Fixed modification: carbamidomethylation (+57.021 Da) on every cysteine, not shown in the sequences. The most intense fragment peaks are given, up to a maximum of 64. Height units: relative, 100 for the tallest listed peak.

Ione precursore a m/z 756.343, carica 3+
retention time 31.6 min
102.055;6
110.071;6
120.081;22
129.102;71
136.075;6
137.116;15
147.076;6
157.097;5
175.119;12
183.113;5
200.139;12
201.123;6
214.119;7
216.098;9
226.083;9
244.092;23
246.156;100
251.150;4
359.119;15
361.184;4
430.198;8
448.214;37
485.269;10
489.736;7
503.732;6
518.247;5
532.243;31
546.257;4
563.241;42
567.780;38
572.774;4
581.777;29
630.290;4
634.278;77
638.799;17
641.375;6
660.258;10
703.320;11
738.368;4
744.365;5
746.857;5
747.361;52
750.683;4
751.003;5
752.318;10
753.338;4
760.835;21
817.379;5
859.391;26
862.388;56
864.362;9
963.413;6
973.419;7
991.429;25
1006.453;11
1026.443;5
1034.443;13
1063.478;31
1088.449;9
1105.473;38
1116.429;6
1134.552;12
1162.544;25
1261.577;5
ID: AKGDRSEDFGVNEDLADSDAR
Estimated confidence: 0.99
PTMs: none
Chemical formula: C91H143N29O39
Theoretical neutral mass: 2266.0098 Da
Intensity explained: 84%
Organism: Homo sapiens
Stretches of unproven order: A1-K2, G3-E7
Peak identities:
| m/z | ion |
|---|---|
| 102.055 | immonium E |
| 120.081 | b3-18^2+ |
| 129.102 | int(GV-28) |
| 157.097 | int(GV) |
| 175.119 | y1 |
| 183.113 | b2-17 |
| 200.139 | b2 |
| 214.119 | int(VN) |
| 216.098 | y4-17^2+ |
| 226.083 | int(NE-18) |
| 244.092 | int(NE) |
| 246.156 | y2 |
| 359.119 | int(NED) |
| 361.184 | y3 |
| 430.198 | b8^2+ |
| 448.214 | y4 |
| 503.732 | b9^2+ |
| 532.243 | b10^2+ |
| 563.241 | y5 |
| 572.774 | b11-18^2+ |
| 581.777 | b11^2+ |
| 630.290 | b12-17^2+ |
| 634.278 | y6 |
| 638.799 | b12^2+ |
| 703.320 | b13^2+ |
| 744.365 | b7 |
| 747.361 | y7 |
| 752.318 | b14-17^2+ |
| 760.835 | b14^2+ |
| 817.379 | b15^2+ |
| 859.391 | b8 |
| 862.388 | y8 |
| 973.419 | y9-18 |
| 991.429 | y9 |
| 1006.453 | b9 |
| 1034.443 | y19^2+ |
| 1063.478 | b10 |
| 1088.449 | y10-17 |
| 1105.473 | y10 |
| 1134.552 | a11 |
| 1162.544 | b11 |

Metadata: Species: Homo sapiens. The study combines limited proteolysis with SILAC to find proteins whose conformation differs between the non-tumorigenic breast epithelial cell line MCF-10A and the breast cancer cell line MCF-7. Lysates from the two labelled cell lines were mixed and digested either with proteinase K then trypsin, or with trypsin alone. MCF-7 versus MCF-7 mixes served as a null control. Sample conditions: material: cell lysate; method: SILAC, Q Exactive; silac pair: MCF-10A vs MCF-7. Fragmentation type: HCD.